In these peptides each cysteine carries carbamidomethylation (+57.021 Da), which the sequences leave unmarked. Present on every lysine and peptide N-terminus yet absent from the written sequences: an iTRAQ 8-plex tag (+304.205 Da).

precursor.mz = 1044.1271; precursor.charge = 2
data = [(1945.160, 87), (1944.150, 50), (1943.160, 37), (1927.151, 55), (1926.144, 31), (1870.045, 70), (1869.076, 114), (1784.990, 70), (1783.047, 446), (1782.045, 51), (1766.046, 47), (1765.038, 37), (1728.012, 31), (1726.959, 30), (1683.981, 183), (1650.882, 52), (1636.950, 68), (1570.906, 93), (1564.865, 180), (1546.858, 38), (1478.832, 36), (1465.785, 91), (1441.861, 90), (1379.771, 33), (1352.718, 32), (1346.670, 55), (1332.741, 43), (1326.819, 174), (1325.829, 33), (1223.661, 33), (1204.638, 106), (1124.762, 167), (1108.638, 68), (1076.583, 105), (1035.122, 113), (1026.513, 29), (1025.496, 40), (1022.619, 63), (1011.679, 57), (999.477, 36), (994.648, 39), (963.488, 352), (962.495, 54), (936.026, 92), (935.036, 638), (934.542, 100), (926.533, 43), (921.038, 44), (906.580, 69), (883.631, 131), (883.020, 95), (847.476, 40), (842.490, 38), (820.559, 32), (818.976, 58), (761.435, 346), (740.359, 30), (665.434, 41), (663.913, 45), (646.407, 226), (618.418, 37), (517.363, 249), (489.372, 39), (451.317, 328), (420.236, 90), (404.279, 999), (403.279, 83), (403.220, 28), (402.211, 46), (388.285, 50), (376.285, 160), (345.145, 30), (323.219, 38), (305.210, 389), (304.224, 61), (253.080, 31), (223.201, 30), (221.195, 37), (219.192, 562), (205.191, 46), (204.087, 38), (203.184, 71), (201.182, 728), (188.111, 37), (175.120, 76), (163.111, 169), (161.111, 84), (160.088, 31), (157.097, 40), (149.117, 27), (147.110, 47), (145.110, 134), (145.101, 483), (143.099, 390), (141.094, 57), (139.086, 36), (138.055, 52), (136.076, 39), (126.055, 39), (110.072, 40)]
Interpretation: VLEDSDLQKK [firm]
Elemental formula: C71[13C]21H159N22[15N]3O28; Theoretical neutral mass: 2086.2402 Da; Matched intensity: 36%; Cleavages seen: 8 of 9; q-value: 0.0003; Neutral mass: 2086.240 Da
Fragment matches: 451.317 = y1, 883.631 = y2, 1011.679 = y3, 1124.762 = y4, 1326.819 = y6, 663.913 = y6++, 1441.861 = y7, 1570.906 = y8, 1683.981 = y9, 842.490 = y9++, 404.279 = b1, 517.363 = b2, 646.407 = b3, 761.435 = b4, 963.488 = b6, 1076.583 = b7, 1204.638 = b8, 1636.950 = b9, 818.976 = b9++, 994.648 = y3-NH3, 376.285 = a1, 489.372 = a2, 618.418 = a3, 1035.122 = precursor-H2O++

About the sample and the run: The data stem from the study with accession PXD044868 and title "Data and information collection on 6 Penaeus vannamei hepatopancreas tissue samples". Organism: Penaeus vannamei. Sample details: material: hepatopancreas; treatment: white spot syndrome virus infection; time: 12 h post infection. Proteins were digested with trypsin. Source instrument: Q Exactive HF.